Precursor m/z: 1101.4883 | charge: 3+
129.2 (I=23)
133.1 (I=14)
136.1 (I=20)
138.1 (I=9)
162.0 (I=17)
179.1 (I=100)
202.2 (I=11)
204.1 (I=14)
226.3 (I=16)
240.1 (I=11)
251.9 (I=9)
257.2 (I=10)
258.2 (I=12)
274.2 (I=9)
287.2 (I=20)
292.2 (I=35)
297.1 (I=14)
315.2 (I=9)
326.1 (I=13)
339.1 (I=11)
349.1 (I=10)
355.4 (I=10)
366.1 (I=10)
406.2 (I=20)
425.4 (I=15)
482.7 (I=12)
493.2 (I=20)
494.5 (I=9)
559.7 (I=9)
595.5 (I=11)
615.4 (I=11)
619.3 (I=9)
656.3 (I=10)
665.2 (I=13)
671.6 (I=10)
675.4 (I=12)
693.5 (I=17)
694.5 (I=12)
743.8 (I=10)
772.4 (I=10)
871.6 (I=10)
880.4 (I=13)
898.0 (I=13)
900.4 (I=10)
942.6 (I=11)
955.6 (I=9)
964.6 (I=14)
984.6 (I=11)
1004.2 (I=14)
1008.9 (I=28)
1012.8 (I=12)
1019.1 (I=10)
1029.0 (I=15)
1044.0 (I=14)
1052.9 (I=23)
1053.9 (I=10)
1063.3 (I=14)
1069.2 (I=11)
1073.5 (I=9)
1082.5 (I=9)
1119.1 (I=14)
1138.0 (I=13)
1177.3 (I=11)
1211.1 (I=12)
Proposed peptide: KKS(ph)PATPQAKPDGVTATAADEEEDEYSGGLC(cam) [90%]; else KKSPAT(ph)PQAKPDGVTATAADEEEDEYSGGLC(cam) [5%]
Mods: phosphorylation on S3 and carbamidomethylation on C31
Calculated mass: 3301.4334 Da
Precursor error: +2.9 ppm
Bonds covered: 7 of 30
From protein: Gamma-soluble NSF attachment protein (NAPG, Q99747)
Position in protein: 282-312
Taxon: Homo sapiens
Residues the ladder does not order: S3-E25
Peak labels, taking the likeliest candidate:
129.2 (I=23) (b2 2+)
133.1 (I=14) (n/a)
136.1 (I=20) (imm(Y))
138.1 (I=9) (n/a)
162.0 (I=17) (n/a)
179.1 (I=100) (y1)
202.2 (I=11) (n/a)
204.1 (I=14) (n/a)
226.3 (I=16) (n/a)
240.1 (I=11) (b2-NH3)
251.9 (I=9) (n/a)
257.2 (I=10) (b2)
258.2 (I=12) (n/a)
274.2 (I=9) (y2-H2O)
287.2 (I=20) (n/a)
292.2 (I=35) (y2)
297.1 (I=14) (n/a)
315.2 (I=9) (n/a)
326.1 (I=13) (n/a)
339.1 (I=11) (n/a)
349.1 (I=10) (y3)
355.4 (I=10) (n/a)
366.1 (I=10) (n/a)
406.2 (I=20) (y4)
425.4 (I=15) (n/a)
482.7 (I=12) (n/a)
493.2 (I=20) (y5)
494.5 (I=9) (n/a)
559.7 (I=9) (n/a)
595.5 (I=11) (b6-H3PO4)
615.4 (I=11) (n/a)
619.3 (I=9) (n/a)
656.3 (I=10) (y6)
665.2 (I=13) (n/a)
671.6 (I=10) (n/a)
675.4 (I=12) (n/a)
693.5 (I=17) (n/a)
694.5 (I=12) (n/a)
743.8 (I=10) (n/a)
772.4 (I=10) (b7-H2O)
871.6 (I=10) (n/a)
880.4 (I=13) (n/a)
898.0 (I=13) (n/a)
900.4 (I=10) (y8 or b8-H2O)
942.6 (I=11) (n/a)
955.6 (I=9) (n/a)
964.6 (I=14) (n/a)
984.6 (I=11) (n/a)
1004.2 (I=14) (n/a)
1008.9 (I=28) (n/a)
1012.8 (I=12) (n/a)
1019.1 (I=10) (n/a)
1029.0 (I=15) (n/a)
1044.0 (I=14) (n/a)
1052.9 (I=23) (n/a)
1053.9 (I=10) (n/a)
1063.3 (I=14) (n/a)
1069.2 (I=11) (precursor-H3PO4 3+)
1073.5 (I=9) (n/a)
1082.5 (I=9) (n/a)
1119.1 (I=14) (n/a)
1138.0 (I=13) (n/a)
1177.3 (I=11) (n/a)
1211.1 (I=12) (n/a)

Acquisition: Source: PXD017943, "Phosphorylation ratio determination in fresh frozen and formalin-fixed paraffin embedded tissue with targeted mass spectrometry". Sampled organism(s): Homo sapiens. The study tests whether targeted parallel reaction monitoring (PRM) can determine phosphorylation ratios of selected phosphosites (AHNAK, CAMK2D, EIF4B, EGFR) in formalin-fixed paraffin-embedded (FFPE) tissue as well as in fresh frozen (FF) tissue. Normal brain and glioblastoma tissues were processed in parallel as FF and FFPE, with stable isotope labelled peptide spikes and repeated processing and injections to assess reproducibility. Recorded for this sample: material: formalin-fixed paraffin-embedded brain tissue; clinical group: glioblastoma multiforme. Data acquired on Orbitrap Fusion Lumos. Fragment m/z values are accurate only to about 0.5.